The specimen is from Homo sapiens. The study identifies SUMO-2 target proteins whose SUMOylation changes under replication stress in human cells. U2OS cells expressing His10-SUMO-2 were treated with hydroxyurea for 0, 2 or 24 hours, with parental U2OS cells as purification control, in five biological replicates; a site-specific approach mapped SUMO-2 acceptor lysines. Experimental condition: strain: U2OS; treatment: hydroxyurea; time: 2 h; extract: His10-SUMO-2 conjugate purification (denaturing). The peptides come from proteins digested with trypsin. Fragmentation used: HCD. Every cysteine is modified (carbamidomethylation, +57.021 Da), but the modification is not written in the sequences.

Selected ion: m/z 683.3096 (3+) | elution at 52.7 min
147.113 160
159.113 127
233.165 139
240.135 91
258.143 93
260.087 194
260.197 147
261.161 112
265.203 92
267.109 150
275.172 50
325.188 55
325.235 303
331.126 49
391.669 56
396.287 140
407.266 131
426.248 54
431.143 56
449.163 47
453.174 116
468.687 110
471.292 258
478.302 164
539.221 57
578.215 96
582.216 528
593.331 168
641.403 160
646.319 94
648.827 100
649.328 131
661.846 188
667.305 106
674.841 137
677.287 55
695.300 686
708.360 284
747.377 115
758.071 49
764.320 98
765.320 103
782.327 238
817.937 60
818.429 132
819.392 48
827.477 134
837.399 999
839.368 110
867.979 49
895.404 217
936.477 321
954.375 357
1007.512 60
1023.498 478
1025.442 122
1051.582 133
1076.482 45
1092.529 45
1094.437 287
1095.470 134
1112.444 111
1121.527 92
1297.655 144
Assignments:
147.113,y1
233.165,internal FI-CO
240.135,internal LSG-H2O
258.143,internal LSG
260.087,internal SGD
260.197,y2
261.161,internal FI
267.109,b2
331.126,internal SGDA
391.669,b7 2+
407.266,y3
431.143,internal EDDA
453.174,b4
468.687,b9-H2O 2+
478.302,y4
582.216,b5
593.331,y5
667.305,a6
677.287,b6-H2O
695.300,b6
708.360,y6
764.320,b7-H2O
782.327,b7
819.392,y7-H2O
837.399,y7
936.477,y8
954.375,b9
1023.498,y9
1094.437,b11-H2O
1112.444,b11
Peptide call: HEADELSGDASVEDDAFIK, probability 99%
Molecular formula: C86H130N22O36 | Calculated mass: 2046.9018 Da | Intensity explained: 63% | Bonds covered: 15 of 18 | Taxon: Homo sapiens | Neutral mass: 2046.907 Da | Order taken from the database: H1-E2, A3-D4, G8-D9